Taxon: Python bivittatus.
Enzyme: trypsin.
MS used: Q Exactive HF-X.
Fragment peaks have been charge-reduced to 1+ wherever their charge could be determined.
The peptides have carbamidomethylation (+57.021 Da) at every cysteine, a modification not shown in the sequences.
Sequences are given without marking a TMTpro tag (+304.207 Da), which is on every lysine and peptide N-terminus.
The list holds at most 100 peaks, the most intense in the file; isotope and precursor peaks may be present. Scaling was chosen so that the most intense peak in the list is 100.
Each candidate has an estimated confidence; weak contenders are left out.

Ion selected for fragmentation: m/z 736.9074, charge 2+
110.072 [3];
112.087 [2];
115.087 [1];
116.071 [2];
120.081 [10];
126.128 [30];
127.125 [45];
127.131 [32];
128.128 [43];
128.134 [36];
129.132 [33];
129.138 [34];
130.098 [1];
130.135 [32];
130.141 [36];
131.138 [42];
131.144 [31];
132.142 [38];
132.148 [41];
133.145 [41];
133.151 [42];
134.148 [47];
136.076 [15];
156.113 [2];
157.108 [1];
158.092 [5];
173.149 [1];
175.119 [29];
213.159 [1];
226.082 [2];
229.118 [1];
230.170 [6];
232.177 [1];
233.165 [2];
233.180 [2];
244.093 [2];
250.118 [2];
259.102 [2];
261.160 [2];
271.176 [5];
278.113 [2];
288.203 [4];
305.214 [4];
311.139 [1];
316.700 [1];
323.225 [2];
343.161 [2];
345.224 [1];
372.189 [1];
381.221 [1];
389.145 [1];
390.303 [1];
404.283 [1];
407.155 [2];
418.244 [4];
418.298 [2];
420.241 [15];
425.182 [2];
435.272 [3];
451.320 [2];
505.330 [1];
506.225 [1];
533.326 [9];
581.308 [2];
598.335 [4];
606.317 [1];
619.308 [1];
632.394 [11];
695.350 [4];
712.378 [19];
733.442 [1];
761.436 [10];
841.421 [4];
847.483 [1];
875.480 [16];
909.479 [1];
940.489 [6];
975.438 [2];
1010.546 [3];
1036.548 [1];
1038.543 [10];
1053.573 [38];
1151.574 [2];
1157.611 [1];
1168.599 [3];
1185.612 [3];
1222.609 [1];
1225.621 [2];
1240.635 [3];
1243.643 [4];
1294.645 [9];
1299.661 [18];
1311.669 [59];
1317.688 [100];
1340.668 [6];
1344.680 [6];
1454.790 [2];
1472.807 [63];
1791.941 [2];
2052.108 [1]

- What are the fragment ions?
  1472.81 precursor; 134.15 reporter; 127.13 reporter; 128.13 reporter; 131.14 reporter; 133.15 reporter; 133.15 reporter; 132.15 reporter; 132.14 reporter; 1053.57 y8; 128.13 reporter; 130.14 reporter; 129.14 reporter; 129.13 reporter; 127.13 reporter; 130.14 reporter; 131.14 reporter; 126.13 reporter; 175.12 y1; 712.38 y5; 875.48 b5; 136.08 Y immonium; 420.24 b1; 632.39 b3; 120.08 F immonium; 1038.54 b6; 761.44 b4; 533.33 b2; 940.49 y7; 271.18 y2-NH3; 158.09 y1-NH3; 695.35 y5-NH3; 305.21 tag ion; 598.34 y4; 418.24 y3-NH3; 841.42 y6; 288.20 y2; 435.27 y3; 1185.61 b7; 1010.55 a6; 425.18 internal NYF; 407.16 internal ENY; 112.09 R-NH3 immonium; 581.31 y4-NH3; 343.16 internal VEN; 505.33 a2; 847.48 a5; 157.11 y1-H2O; 389.15 internal ENY-H2O; 1157.61 a7; 733.44 a4; 1036.55 y8-NH3; 506.23 internal VENY

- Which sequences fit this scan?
  DIVENYFLR (99%)

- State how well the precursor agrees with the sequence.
  That is an error of +0.5 ppm, since the calculated m/z is 736.9071.